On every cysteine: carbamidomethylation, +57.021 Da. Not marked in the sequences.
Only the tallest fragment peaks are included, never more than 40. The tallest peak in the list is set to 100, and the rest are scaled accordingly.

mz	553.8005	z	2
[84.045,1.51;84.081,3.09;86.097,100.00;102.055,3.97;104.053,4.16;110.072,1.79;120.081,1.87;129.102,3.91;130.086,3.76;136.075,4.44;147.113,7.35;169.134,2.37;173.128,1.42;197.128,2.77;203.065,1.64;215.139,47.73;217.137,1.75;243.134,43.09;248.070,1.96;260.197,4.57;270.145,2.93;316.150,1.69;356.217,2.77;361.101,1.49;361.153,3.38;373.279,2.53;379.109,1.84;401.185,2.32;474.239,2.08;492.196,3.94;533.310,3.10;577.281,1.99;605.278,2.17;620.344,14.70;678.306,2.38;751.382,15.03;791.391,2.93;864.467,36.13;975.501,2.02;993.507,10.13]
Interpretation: IELMSCIIK, probability 99%
Formula: C48H87N11O14S2
Calculated mass: 1105.5875 Da
Intensity explained: 90%
Backbone bonds with an ion: 8 of 8
Protein: Uncharacterized protein (NEMVEDRAFT_v1g209643, A7SBC1)
Protein's organism: Nematostella vectensis
Order taken from the database: none
Annotated peaks: 84.045 (immonium E-H2O); 84.081 (immonium K-NH3); 86.097 (immonium L/I); 102.055 (immonium E); 104.053 (immonium M); 129.102 (y1-H2O); 130.086 (y1-NH3); 147.113 (y1); 215.139 (a2); 243.134 (b2); 248.070 (internal SC); 260.197 (y2); 356.217 (b3); 361.101 (internal MSC-H2O); 361.153 (internal SCI); 373.279 (y3); 379.109 (internal MSC); 474.239 (internal SCII); 492.196 (internal LMSC); 533.310 (y4); 620.344 (y5); 751.382 (y6); 864.467 (y7); 975.501 (y8-H2O); 993.507 (y8)

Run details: The sample was sourced from Nematostella vectensis. The protease here was trypsin. The mass spectrometer was Q Exactive. Fragment m/z values are singly charged equivalents where a charge could be assigned, and as recorded otherwise.